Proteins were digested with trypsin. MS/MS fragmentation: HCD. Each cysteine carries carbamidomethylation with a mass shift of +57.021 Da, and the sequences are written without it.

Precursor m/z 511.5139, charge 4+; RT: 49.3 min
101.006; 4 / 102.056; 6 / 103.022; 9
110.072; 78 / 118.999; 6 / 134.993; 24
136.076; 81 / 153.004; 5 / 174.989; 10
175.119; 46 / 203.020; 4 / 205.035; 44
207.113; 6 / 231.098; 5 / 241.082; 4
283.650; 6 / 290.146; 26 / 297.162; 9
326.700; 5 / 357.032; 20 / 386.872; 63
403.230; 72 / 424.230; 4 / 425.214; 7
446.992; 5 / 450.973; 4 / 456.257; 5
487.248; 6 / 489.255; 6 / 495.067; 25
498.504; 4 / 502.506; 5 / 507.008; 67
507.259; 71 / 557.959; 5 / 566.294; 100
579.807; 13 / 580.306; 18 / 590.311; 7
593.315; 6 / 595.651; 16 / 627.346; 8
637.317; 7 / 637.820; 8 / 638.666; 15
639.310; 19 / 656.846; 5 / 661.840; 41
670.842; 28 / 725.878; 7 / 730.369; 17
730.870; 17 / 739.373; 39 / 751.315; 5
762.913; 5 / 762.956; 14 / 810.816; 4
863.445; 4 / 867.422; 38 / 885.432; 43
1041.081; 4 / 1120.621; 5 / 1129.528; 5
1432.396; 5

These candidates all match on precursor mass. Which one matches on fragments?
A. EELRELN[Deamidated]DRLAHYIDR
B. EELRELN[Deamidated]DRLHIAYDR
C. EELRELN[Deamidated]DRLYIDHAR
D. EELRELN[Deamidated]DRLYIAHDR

Choice A, EELRELN[Deamidated]DRLAHYIDR. b and y ions that find a matching peak: 15 for A, 11 for B, 9 for C and 10 for D.

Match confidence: almost certain
Identified fragments: 175.119 [y1], 290.146 [y2], 403.230 [y3], 566.294 [y4], 283.650 [y4^2], 579.807 [y9^2], 386.872 [y9^3], 637.317 [y10^2], 425.214 [y10^3], 557.959 [y13^3], 595.651 [y14^3], 446.992 [y14^4], 638.666 [y15^3], 885.432 [b7], 670.842 [b11^2], 739.373 [b12^2], 241.082 [b2-H2O], 639.310 [b5-H2O], 867.422 [b7-H2O], 661.840 [b11-H2O^2], 730.369 [b12-H2O^2], 102.056 [a1], 231.098 [a2], 507.008 [p-H2O^4], 507.259 [p-NH3^4], 456.257 [int(DRLA)], 110.072 [Imm-H], 136.076 [Imm-Y], 580.306 [y9^2 isotope], 637.820 [y10^2 isotope], 730.870 [b12-H2O^2 isotope]